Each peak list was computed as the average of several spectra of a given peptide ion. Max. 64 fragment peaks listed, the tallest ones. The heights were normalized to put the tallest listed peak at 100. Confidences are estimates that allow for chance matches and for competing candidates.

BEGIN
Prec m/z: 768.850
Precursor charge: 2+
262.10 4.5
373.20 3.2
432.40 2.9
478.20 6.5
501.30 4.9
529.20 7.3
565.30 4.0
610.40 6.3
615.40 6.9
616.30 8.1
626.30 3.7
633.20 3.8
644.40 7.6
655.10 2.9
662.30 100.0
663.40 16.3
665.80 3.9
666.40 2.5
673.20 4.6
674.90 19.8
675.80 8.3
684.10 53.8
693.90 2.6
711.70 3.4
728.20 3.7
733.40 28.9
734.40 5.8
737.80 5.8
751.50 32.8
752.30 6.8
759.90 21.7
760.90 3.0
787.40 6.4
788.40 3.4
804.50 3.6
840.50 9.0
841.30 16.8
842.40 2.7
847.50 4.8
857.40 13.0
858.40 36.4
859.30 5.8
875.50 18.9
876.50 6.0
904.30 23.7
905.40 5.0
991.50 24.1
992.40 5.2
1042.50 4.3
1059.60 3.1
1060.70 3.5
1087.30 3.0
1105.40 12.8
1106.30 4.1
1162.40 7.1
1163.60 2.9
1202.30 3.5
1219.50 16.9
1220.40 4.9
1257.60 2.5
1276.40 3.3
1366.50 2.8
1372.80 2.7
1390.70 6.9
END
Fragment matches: y6 (662.30), y14++ (684.10), b10-NH3 (858.40), y7 (733.40), y10 (991.50), y9 (904.30), parent-H2O++ (759.90), y14-H2O++ (674.90), b10 (875.50), y13 (1219.50), y6 13C (663.40), b10-H2O (857.40), y11 (1105.40), b7-NH3 (616.30), y6-H2O (644.40), b6-NH3 (529.20), y12 (1162.40), b7-H2O (615.40), b15 (1390.70), y4 (478.20), b9-NH3 (787.40), y13++ (610.40), b10 13C (876.50), y7 13C (734.40), b10-NH3 13C (859.30), y10 13C (992.40), y9 13C (905.40), y13 13C (1220.40), b8-NH3 (673.20), y2 (262.10), b12-NH3 (1042.50), y11 13C (1106.30), y5 (565.30), b7 (633.20), b9 (804.50), b9-NH3 13C (788.40), y3-H2O (373.20), b12 (1059.60), y12 13C (1163.60), b5 (432.40), y14 (1366.50), b14-H2O (1257.60)
Leading candidate: GIFGGNSGNAPSSEDK (99%)
Theoretical neutral mass: 1535.6852 Da
Intensity explained: 80%
Bonds covered: 12 of 15
From protein: Mitochondrial import inner membrane translocase subunit tim13 (tim13, Q10481)
Protein positions: 2-17
Taxon: Schizosaccharomyces pombe
Order taken from the database: G1-I2, G8-N9, S13-E14

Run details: Species of origin: Schizosaccharomyces pombe. Spectra were acquired by CID fragmentation. Low-resolution MS/MS; allow 0.5 m/z on fragment masses.